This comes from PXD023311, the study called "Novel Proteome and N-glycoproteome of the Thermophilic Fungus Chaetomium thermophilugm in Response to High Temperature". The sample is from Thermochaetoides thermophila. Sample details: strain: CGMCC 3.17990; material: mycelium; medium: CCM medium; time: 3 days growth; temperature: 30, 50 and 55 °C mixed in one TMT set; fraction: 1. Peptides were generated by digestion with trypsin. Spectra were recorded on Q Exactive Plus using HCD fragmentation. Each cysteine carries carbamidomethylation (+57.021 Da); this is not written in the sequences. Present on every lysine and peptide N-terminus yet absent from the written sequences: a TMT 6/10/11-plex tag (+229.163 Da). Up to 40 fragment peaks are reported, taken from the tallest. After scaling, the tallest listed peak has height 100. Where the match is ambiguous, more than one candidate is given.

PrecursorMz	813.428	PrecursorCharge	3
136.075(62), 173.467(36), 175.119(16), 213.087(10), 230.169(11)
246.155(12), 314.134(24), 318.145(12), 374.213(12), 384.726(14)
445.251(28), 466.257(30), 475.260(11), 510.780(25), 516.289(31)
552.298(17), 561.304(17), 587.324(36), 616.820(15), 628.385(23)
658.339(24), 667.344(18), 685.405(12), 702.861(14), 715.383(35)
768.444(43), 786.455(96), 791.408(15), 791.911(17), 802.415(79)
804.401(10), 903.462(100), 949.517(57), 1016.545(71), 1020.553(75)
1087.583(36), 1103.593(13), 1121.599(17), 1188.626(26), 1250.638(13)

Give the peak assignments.
y1+	175.119
y2+	246.155
y3+	374.213
y4+	445.251
y5+	516.289
y6+	587.324
y7+	715.383
y8+	802.415
y9+	903.462
y10+	1016.545
y11+	1087.583
y12+	1188.626
b4+	628.385
b5+	685.405
b6+	786.455
b7+	949.517
b8+	1020.553
b9+	1121.599
b10+	1250.638
b6-H2O+	768.444
b9-H2O+	1103.593
imm(Y)	136.075
whole tag	230.169

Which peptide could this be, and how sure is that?
VLADGTYATETALTSQAAAQAR (confidence 99%)

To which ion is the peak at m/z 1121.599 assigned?
At m/z 1121.599: b9+, corresponding to the first 9 residues (VLADGTYAT), charge 1+.

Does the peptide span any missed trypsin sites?
No.

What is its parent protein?
Coatomer subunit beta (CTHT_0034860, G0S6G7, Chaetomium thermophilum), residues 522 to 543.

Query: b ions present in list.
b4, b5, b6, b7, b8, b9 and b10.